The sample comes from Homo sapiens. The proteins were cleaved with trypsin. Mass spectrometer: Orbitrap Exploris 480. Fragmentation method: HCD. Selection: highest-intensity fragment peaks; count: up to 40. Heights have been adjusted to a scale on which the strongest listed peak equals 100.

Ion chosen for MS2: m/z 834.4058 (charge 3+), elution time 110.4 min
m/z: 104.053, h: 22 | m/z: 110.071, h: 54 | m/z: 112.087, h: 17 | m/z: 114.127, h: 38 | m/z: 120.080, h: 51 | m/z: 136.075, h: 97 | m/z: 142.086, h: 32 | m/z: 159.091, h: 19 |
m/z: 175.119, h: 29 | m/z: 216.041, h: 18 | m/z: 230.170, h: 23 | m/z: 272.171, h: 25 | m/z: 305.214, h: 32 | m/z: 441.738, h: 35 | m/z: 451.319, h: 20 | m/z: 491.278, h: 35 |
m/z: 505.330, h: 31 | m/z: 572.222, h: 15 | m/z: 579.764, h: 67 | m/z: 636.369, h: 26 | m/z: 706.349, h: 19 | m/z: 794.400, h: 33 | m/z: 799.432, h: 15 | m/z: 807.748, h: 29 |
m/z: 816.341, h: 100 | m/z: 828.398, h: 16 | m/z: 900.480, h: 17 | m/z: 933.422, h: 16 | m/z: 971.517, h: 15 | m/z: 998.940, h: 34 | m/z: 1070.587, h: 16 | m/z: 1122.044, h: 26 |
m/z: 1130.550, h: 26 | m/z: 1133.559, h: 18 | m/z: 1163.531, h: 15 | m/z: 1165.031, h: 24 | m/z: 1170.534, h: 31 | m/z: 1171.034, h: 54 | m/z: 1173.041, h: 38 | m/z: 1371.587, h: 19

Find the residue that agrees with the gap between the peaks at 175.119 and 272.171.
Observed difference: 97.052. Matching residue: proline (P). Residue mass: 97.053.

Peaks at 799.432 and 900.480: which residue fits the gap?
The distance between the peaks is 101.048, which fits the residue mass of threonine (T), 101.048.

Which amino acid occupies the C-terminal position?
Arginine, R.

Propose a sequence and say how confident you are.
[+304.2071]-TVMYTAVGSEWRPFGY[+79.9663]PR
Assignment confidence: 99%

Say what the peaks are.
- y6, 816.341
- Y immonium, 136.075
- y8^2, 579.764
- F immonium, 120.080
- y16^2, 998.940
- intact tag, 305.214
- b2, 505.330
- y1, 175.119
- b3, 636.369
- y2, 272.171
- M immonium, 104.053
- W immonium, 159.091
- Y(ph) immonium, 216.041
- R-NH3 immonium, 112.087
- b5, 900.480
- b7, 1070.587
- precursor-H2O^3, 828.398
- y15^2, 933.422
- y4, 572.222
- b4, 799.432
- b6, 971.517

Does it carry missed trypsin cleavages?
It has none.